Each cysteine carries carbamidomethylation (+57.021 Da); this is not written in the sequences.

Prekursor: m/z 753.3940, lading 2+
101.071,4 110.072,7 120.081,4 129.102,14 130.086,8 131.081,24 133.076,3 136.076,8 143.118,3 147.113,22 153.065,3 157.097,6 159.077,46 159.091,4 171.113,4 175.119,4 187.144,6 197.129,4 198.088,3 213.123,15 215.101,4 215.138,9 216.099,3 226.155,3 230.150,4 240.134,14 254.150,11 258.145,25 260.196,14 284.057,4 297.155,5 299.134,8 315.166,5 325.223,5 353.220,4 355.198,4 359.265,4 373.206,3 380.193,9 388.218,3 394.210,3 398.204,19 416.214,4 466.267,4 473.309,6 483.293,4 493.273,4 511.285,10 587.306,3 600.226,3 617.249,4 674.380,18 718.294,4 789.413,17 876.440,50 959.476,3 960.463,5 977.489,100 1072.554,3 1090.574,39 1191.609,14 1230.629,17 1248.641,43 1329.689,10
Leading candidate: SAVGTLTSDSNNVIK (99%)
PTMs: none; Calculated mass: 1504.7733 Da; Precursor error: +0.1 ppm; Species: Danio rerio; Measured neutral mass: 1504.773 Da
Identified fragments:
- y1 +K, 147.113
- y2 +I, 260.196
- y3 +V, 359.265
- y4 +N, 473.309
- y6 +SN, 674.380
- y7 +D, 789.413
- y8 +S, 876.440
- y9 +T, 977.489
- y10 +L, 1090.574
- y12 +GT, 1248.641
- b2 +SA, 159.077
- b3 +V, 258.145
- b4 +G, 315.166
- b5 +T, 416.214
- y1-H2O, 129.102
- y1-NH3, 130.086
- y9-H2O, 959.476
- y9-NH3, 960.463
- y10-H2O, 1072.554
- y11-H2O++, 587.306
- y12-H2O, 1230.629
- y13-H2O, 1329.689
- b3-H2O, 240.134
- b4-H2O, 297.155
- b5-H2O, 398.204
- b6-H2O, 511.285
- a2, 131.081
- a3, 230.150
- a5, 388.218
- AV-CO internal, 143.118
- VG internal, 157.097
- AV internal, 171.113
- TL-CO internal, 187.144
- TL-H2O internal, 197.129
- TL internal, 215.138
- GTLT internal, 373.206

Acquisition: The sample analysed here came from Danio rerio. Sample details: material: larval heads. enzyme=trypsin. Note that the instrument was Q Exactive. Multiply charged fragments may be listed at their singly charged m/z, since the data were charge-deconvoluted.